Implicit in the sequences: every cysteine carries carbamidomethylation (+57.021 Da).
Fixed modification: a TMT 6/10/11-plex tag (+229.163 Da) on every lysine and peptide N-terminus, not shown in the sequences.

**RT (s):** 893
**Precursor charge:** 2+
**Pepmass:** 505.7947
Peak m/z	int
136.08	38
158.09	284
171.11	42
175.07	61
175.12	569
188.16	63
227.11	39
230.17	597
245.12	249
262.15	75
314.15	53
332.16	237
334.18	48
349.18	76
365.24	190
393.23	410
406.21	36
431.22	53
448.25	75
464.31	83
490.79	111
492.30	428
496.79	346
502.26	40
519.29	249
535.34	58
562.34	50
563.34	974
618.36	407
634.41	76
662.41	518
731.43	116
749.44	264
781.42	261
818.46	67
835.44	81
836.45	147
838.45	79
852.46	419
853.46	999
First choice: YVAVSSR 99%
PTMs: only the fixed ones | Monoisotopic mass: 1009.5759 Da | Bond coverage: 6 of 6 | Precursor neutral mass: 1009.575 Da
Peak assignments: y1 +R = 175.12; y2 +S = 262.15; y3 +S = 349.18; y4 +V = 448.25; y5 +A = 519.29; y6 +V = 618.36; b1 +Y = 393.23; b2 +V = 492.30; b3 +A = 563.34; b4 +V = 662.41; b5 +S = 749.44; y1-NH3 = 158.09; y2-NH3 = 245.12; y3-NH3 = 332.16; y4-NH3 = 431.22; y5-NH3 = 502.26; b5-H2O = 731.43; b6-H2O = 818.46; a1 = 365.24; a2 = 464.31; a3 = 535.34; a4 = 634.41; precursor-H2O(2+) = 496.79; VA internal = 171.11; SS internal = 175.07; imm Y = 136.08; cleaved tag = 230.17

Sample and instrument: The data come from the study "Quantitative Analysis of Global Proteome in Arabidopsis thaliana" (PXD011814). Taxonomy: Arabidopsis thaliana. Sample conditions: material: seedling. The digestion used trypsin. MS instrument: Q Exactive | fragmentation: HCD.